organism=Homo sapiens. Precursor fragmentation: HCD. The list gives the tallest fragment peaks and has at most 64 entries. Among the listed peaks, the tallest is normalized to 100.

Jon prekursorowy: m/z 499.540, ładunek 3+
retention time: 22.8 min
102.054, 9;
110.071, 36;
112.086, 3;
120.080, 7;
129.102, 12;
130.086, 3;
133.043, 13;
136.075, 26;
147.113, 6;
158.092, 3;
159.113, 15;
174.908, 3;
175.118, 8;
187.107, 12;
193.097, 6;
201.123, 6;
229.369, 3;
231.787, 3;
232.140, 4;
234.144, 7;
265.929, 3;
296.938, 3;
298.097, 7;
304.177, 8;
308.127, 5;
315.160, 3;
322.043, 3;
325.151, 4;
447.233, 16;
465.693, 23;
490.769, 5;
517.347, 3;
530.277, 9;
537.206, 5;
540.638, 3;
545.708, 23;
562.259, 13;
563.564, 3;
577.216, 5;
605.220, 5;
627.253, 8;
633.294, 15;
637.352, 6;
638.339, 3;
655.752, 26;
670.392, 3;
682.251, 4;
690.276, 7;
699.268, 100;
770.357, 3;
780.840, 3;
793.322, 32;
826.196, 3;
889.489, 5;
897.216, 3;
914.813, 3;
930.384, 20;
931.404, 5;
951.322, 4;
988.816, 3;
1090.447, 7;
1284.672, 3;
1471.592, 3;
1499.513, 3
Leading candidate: VSGYC[Carbamidomethyl]HC[Carbamidomethyl]ADSQGR
Probability correct: 99%
Chemical formula: C58H89N21O22S2
Matched intensity: 66%
Cleavages seen: 10 of 12
Measured neutral mass: 1495.598 Da
Peak labels:
110.071 imm(H)
112.086 imm(R-NH3)
133.043 imm(C(cam))
136.075 imm(Y)
158.092 y(1)-NH3
159.113 a(2)
175.118 y(1)
187.107 b(2)
232.140 y(2)
298.097 int C[Carbamidomethyl]H
447.233 y(4)
465.693 y(8) 2+
545.708 y(9) 2+
562.259 y(5)
633.294 y(6)
655.752 y(11) 2+
699.268 y(12) 2+
793.322 y(7)
930.384 y(8)